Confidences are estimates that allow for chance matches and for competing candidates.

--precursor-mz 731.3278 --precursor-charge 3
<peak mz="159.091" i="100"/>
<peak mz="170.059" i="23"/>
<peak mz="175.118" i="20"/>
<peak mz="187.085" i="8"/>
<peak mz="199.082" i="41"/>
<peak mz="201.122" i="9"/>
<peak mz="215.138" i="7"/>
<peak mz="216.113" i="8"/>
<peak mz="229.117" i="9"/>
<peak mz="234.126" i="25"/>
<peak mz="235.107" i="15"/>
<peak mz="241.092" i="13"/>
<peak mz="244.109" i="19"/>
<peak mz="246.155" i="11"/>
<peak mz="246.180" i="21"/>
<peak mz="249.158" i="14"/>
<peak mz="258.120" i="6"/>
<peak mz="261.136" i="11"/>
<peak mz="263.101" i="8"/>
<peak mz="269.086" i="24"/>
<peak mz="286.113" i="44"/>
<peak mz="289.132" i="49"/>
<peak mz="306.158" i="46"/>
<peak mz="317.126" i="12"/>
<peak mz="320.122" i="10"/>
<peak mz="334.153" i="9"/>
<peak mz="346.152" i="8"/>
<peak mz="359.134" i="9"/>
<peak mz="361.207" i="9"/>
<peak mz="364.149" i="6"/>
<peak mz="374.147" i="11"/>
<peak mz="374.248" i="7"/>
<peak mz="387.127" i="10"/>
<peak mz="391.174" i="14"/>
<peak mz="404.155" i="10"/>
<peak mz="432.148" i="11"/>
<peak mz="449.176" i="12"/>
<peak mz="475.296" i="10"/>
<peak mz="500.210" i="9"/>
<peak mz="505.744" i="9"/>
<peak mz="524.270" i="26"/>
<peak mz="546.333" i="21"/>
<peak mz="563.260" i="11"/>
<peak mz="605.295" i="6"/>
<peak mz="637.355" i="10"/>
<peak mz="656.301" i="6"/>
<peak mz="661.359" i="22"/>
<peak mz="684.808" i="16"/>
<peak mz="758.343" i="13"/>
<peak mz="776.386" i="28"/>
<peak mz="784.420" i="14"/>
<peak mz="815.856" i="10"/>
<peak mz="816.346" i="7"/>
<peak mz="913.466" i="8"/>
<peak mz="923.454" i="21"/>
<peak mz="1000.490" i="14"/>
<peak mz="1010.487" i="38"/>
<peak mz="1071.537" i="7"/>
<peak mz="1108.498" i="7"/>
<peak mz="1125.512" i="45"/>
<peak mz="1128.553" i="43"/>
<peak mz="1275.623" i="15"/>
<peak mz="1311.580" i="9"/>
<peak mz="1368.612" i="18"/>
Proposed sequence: (+57.02)-NNYIDFGWDSFDDATKAR (prob. 65%)
Marked peaks:
y1: 175.118
y2: 246.155
y3: 374.248
y4: 475.296
y5: 546.333
y6: 661.359
y7: 776.386
y8: 923.454
y9: 1010.487
y9++: 505.744
y10: 1125.512
y10++: 563.260
y11: 1311.580
y11++: 656.301
y12: 1368.612
y12++: 684.808
y13++: 758.343
y14++: 815.856
b2: 286.113
b3: 449.176
b2-NH3: 269.086
b3-NH3: 432.148
a2: 258.120
ID-CO internal: 201.122
GW-CO internal: 216.113
ID internal: 229.117
SF internal: 235.107
GW internal: 244.109
DF internal: 263.101
DFG internal: 320.122
GWD internal: 359.134
FGW internal: 391.174
immonium W: 159.091

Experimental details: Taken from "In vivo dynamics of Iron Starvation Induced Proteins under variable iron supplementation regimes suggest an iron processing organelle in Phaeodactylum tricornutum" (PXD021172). Sample organism: Phaeodactylum tricornutum. Sample conditions: material: cells. The proteins underwent trypsin digestion. Note that the instrument was Q Exactive Plus.